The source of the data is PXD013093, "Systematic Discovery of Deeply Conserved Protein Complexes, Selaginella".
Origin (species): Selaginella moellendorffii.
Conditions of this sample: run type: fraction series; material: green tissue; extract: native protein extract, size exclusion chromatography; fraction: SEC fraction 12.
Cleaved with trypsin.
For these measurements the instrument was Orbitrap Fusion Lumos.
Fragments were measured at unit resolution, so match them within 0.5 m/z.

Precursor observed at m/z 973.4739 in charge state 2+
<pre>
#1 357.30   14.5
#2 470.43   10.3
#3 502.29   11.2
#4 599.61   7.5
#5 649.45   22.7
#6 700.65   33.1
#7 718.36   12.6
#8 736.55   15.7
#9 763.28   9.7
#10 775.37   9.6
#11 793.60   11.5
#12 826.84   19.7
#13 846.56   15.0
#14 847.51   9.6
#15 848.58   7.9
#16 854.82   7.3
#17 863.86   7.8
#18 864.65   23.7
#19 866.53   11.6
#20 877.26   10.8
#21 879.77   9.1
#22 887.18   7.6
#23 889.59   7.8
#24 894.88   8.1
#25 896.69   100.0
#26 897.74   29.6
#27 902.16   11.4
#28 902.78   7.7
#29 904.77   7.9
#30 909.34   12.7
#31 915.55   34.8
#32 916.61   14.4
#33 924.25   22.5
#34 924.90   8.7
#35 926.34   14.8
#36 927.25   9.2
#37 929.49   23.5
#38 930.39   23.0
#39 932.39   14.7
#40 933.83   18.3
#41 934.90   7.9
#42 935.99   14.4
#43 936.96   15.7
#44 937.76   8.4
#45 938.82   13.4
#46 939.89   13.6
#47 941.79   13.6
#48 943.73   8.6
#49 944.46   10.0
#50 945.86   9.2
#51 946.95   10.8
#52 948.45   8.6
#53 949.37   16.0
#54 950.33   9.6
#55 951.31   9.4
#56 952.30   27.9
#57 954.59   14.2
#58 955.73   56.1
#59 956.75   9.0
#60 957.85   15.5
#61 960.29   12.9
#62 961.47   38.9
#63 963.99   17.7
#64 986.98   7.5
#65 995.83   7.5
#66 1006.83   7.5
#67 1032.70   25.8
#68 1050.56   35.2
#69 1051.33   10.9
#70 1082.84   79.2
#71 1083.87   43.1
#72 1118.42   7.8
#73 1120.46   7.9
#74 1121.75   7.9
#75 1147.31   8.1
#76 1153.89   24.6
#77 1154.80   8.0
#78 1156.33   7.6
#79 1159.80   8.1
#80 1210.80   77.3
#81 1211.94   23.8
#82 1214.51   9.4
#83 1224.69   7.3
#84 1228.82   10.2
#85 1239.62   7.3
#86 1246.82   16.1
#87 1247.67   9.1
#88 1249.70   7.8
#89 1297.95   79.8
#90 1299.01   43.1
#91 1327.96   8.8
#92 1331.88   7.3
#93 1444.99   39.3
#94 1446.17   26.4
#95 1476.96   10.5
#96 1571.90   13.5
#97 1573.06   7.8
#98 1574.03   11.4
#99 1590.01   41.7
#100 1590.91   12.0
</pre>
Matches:
* AGDEEFSGADAPVTELPIK, firm, 99%
Precursor mass error: +0.8 ppm
Share of listed intensity explained: 53%
Bonds covered: 11 of 18
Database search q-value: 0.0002
Protein match: CRAL-TRIO domain-containing protein (SELMODRAFT_450422, D8RCE9)
Protein's organism: Selaginella moellendorffii
Neutral mass: 1944.933 Da
Stretches of unproven order: A1-E4, D10-A11, P12-V13, P17-K19
Explained peaks: 357.30 (y3+); 470.43 (y4+); 502.29 (b5+); 599.61 (y5+); 649.45 (b6+); 700.65 (y6+); 736.55 (b7+); 793.60 (b8+); 846.56 (b9-H2O+); 847.51 (b9-H2O+ M+1); 864.65 (b9+); 879.77 (y8-NH3+); 896.69 (y8+); 897.74 (y8+ M+1); 961.47 (b10-H2O+); 1050.56 (b11+); 1082.84 (y10+); 1083.87 (y10+ M+1); 1153.89 (y11+); 1154.80 (y11+ M+1); 1210.80 (y12+); 1211.94 (y12+ M+1); 1246.82 (b13+); 1247.67 (b13+ M+1); 1297.95 (y13+); 1299.01 (y13+ M+1); 1444.99 (y14+); 1446.17 (y14+ M+1); 1476.96 (b15+); 1571.90 (b16-H2O+); 1573.06 (b16-H2O+ M+1); 1574.03 (y15+); 1590.01 (b16+); 1590.91 (b16+ M+1)